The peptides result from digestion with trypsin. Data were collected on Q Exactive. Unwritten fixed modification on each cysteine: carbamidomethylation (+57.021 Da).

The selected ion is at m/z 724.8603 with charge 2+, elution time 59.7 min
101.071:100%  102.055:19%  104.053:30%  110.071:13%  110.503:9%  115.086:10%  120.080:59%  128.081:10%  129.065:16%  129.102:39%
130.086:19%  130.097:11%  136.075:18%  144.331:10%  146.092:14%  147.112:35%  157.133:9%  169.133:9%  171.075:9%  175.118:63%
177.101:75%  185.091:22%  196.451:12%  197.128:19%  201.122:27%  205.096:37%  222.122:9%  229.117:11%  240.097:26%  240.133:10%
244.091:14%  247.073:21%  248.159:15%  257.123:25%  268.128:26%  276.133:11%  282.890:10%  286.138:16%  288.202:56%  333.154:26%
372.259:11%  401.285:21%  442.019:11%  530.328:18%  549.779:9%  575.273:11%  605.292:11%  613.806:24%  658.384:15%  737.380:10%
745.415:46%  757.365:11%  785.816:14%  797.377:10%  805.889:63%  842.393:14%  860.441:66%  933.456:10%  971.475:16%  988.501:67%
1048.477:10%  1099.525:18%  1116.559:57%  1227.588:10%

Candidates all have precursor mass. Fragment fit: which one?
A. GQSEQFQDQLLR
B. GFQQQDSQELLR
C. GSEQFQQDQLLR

GFQQQDSQELLR, choice B.

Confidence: 99%
Explained peaks:
mz,ion
175.118,y1
288.202,y2
401.285,y3
530.328,y4
658.384,y5
745.415,y6
860.441,y7
988.501,y8
1116.559,y9
205.096,b2
333.154,b3
971.475,y8-NH3
1099.525,y9-NH3
549.779,y9-H2O++
1227.588,y10-NH3
613.806,y10-H2O++
177.101,a2
244.091,internal QD
257.123,internal QQ
276.133,internal FQ
101.071,imm. Q
102.055,imm. E
120.080,imm. F